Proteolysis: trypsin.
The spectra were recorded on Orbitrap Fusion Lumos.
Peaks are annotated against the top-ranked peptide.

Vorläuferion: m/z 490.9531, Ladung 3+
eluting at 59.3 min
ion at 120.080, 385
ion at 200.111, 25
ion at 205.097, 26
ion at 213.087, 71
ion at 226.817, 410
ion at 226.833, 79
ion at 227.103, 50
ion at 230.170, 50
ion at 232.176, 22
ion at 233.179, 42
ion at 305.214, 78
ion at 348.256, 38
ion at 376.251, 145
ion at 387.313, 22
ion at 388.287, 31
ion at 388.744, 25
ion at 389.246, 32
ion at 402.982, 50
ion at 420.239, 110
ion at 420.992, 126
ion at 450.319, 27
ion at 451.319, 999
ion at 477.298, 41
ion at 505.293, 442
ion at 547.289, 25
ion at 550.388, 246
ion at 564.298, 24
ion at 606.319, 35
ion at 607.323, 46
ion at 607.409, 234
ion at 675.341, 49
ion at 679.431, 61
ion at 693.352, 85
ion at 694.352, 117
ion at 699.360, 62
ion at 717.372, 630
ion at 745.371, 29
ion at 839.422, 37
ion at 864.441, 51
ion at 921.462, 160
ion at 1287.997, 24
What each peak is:
- 451.319: y(1)
- 717.372: b(4)
- 505.293: b(2)
- 120.080: imm(F)
- 550.388: y(2)
- 607.409: y(3)
- 921.462: b(6)
- 376.251: b(1)
- 305.214: whole tag
- 213.087: int. PD
- 699.360: b(4)-H2O
- 864.441: b(5)
- 227.103: int. EP
- 477.298: a(2)
- 348.256: a(1)
- 205.097: int. FG
Peptide call: [+304.2071]-AEPDFGVK[+304.2071] (near certain, 99%)
Explained intensity: 70%
Neutral mass: 1469.837 Da
Order taken from the database: P3-D4